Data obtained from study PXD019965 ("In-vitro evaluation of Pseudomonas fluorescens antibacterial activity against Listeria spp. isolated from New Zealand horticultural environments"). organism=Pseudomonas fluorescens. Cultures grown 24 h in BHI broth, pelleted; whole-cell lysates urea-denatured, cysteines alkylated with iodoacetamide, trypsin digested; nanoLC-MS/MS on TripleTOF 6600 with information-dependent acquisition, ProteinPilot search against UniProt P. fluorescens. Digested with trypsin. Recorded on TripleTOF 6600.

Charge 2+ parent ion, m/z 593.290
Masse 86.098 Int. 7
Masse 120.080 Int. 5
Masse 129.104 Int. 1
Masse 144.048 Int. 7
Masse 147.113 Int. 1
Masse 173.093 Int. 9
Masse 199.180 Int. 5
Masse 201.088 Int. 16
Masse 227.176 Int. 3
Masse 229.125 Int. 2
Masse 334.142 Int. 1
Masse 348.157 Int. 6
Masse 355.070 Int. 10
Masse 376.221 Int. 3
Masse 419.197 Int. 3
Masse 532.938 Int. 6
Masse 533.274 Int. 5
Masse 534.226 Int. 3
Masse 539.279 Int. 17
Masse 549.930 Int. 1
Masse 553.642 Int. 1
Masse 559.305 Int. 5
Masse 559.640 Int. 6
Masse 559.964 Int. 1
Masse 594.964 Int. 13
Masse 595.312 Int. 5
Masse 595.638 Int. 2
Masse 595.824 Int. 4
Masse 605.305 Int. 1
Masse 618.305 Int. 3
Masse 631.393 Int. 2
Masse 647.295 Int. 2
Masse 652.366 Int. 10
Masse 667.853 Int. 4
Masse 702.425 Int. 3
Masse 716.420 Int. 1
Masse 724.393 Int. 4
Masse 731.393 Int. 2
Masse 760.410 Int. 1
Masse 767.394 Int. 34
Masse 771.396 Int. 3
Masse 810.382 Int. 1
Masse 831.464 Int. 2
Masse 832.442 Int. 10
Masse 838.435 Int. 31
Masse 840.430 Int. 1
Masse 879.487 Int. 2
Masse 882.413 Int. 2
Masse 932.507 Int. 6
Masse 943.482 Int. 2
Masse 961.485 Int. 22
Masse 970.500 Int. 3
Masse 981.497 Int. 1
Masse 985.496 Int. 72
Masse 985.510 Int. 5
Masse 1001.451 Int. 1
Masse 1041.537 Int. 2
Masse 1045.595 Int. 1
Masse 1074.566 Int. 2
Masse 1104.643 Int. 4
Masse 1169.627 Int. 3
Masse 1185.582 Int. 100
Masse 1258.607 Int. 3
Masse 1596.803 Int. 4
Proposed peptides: {"AEFADIYAASK": 0.99}
Formula: C54H80N12O18; Calculated monoisotopic mass: 1184.5714 Da; Explained intensity: 64%; Bonds covered: 7 of 10; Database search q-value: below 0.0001; Measured neutral mass: 1184.565 Da; Residues whose order the peaks leave open: A1-E2, A8-S10
Assigned peaks:
86.10	immonium L/I
120.08	immonium F
129.10	y1-H2O
147.11	y1
173.09	a2
201.09	b2
334.14	int. FAD
348.16	b3
376.22	y4
419.20	b4
534.23	b5
539.28	y5
647.30	b6
652.37	y6
767.39	y7
810.38	b7
838.44	y8
985.50	y9
1185.58	p